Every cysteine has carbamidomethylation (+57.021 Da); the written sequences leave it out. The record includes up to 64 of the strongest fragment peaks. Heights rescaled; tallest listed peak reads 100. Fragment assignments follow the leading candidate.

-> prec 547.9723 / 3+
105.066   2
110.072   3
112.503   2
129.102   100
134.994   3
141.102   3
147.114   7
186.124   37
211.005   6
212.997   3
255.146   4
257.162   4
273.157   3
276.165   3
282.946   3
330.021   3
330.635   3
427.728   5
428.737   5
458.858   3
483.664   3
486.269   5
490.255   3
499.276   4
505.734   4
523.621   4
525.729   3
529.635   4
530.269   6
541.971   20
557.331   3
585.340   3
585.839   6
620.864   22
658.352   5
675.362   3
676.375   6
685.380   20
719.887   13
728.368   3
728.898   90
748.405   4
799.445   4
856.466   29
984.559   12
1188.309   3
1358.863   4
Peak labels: 129.102: y1-H2O | 147.114: y1 | 186.124: b2 | 255.146: b3-H2O | 257.162: AGK internal | 273.157: b3 | 428.737: y9(2+) | 486.269: y15(3+) | 499.276: b11(2+) | 541.971: p-H2O(3+) | 585.340: y12(2+) | 620.864: y13(2+) | 658.352: b7 | 676.375: b14(2+) | 685.380: y14(2+) | 719.887: y15-H2O(2+) | 728.898: y15(2+) | 748.405: b16(2+) | 799.445: y8 | 856.466: y9 | 984.559: y10
Rank 1: GKSEAGKKGPGRPTGSK, probability 0.99
Molecular formula: C68H120N24O23 | Explained intensity: 81% | Cleavages seen: 10 of 16

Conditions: Species sampled: Homo sapiens. Experimental condition: strain: HCC1143; material: cells; extract: HLA class I bound peptides (immunoprecipitation); method: Q Exactive. Acquired with HCD fragmentation.